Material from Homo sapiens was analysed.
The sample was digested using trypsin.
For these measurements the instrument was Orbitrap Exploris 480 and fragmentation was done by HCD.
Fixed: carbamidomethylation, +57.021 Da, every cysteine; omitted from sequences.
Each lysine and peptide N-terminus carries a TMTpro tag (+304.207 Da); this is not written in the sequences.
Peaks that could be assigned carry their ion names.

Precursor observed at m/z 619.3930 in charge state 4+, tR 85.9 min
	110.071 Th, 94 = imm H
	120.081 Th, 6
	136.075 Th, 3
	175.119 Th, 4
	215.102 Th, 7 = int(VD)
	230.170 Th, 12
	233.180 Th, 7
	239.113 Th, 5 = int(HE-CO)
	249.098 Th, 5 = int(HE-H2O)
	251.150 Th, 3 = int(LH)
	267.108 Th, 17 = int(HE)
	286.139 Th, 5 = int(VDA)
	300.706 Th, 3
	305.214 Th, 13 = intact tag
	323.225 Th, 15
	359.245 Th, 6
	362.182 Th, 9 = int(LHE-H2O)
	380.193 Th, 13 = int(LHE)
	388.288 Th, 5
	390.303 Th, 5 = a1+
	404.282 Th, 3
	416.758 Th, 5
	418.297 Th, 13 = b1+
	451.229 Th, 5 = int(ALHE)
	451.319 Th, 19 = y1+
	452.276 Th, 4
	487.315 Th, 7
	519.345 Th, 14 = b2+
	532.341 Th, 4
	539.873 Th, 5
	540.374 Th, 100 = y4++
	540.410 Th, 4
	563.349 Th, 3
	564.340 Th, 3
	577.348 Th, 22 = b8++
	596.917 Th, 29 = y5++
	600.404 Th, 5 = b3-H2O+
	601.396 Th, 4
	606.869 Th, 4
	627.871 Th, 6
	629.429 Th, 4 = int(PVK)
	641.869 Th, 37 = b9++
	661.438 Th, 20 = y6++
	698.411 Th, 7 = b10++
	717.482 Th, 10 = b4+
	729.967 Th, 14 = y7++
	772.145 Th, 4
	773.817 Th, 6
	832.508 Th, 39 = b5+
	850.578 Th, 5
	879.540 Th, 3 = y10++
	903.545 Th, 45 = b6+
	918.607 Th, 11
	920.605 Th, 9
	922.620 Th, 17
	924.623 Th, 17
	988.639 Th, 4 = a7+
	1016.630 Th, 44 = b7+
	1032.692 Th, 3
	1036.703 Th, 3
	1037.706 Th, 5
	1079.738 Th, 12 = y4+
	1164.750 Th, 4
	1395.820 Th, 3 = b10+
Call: ITVVDALHEIPVKK, probability 99%
Modified residues: only the fixed ones
Elemental formula: C96[13C]21H199N21[15N]6O29
Intensity explained: 76%
Backbone bonds with an ion: 10 of 13
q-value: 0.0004
From protein: Insulin-like growth factor-binding protein 7 (IGFBP7, Q16270)
Location: 263-276
Organism: Homo sapiens
Order taken from the database: P11-K13